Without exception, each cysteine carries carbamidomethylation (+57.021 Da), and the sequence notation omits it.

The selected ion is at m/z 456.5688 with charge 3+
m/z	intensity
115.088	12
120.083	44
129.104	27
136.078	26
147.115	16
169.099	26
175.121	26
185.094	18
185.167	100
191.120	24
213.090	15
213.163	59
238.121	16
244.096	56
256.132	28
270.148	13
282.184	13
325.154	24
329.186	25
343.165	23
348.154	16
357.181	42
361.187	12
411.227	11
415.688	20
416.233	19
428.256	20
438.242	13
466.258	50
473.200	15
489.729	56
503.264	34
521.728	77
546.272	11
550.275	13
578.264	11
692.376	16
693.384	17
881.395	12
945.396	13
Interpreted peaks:
175.121,y1
361.187,y3
415.688,y7++
945.396,y8
473.200,y8++
521.728,y9++
348.154,y9+++
213.163,b2
881.395,y8-CH4SO
489.729,y9-CH4SO++
185.167,a2
Likeliest peptide: VILPDAM[+15.9949]NHGER
Chance of being right: 98%
Elemental formula: C57H94N18O19S; Theoretical neutral mass: 1366.6663 Da; Precursor error: +13.3 ppm; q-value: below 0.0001; Residues whose order the peaks leave open: V1-I2, A6-H9, G10-E11

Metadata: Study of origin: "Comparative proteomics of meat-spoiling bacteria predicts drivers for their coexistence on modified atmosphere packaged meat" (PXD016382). Conditions of this sample: material: bacterial cells; medium: meat simulation medium; time: exponential growth phase. Proteolysis was carried out with trypsin. Instrument = Q Exactive HF-X; fragmentation = HCD.